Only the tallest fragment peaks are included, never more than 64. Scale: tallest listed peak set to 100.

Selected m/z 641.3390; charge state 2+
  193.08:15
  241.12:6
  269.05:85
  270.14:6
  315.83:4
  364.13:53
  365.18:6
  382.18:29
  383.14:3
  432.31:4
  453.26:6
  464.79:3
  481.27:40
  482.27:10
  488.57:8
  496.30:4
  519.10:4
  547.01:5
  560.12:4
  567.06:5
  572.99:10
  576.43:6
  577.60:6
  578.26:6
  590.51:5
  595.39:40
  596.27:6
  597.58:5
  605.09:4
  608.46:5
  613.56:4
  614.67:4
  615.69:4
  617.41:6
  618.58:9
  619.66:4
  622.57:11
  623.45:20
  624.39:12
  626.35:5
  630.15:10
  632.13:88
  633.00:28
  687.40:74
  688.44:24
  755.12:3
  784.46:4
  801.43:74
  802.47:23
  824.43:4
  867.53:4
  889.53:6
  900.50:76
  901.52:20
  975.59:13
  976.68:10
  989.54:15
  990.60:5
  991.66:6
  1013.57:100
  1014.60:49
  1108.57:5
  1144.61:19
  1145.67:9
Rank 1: HMLVNPSSQLR - very high
Mods: none
Molecular formula: C54H92N18O16S
Calculated monoisotopic mass: 1280.6659 Da
Protein: TRUD domain-containing protein (TB927.1.1600, Q4GZ59)
Residues: 1314-1324
Species: Trypanosoma brucei
Precursor neutral mass: 1280.663 Da
Order taken from the database: P6-R11
Labelled peaks:
1013.57	y9
632.13	precursor-H2O^2
269.05	b2
900.50	y8
687.40	y6
801.43	y7
364.13	b3-H2O
1014.60	y9 isotope
595.39	b5
481.27	b4
382.18	b3
688.44	y6 isotope
802.47	y7 isotope
901.52	y8 isotope
1144.61	y10
482.27	b4 isotope
572.99	y10^2
1145.67	y10 isotope
596.27	b5 isotope
453.26	a4
578.26	b5-NH3
241.12	a2
784.46	y7-NH3
383.14	b3 isotope

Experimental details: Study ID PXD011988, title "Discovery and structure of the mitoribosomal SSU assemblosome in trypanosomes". Species sampled: Trypanosoma brucei brucei TREU927. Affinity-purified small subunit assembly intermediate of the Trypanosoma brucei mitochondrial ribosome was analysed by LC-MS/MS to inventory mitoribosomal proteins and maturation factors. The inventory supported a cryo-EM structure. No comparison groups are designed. Recorded for this sample: strain: TREU927; material: affinity-purified mitoribosomal small subunit assembly intermediate. Cleaved with trypsin. For these measurements the instrument was LTQ Orbitrap Elite. Fragment masses are of low resolution, good to about 0.5 m/z.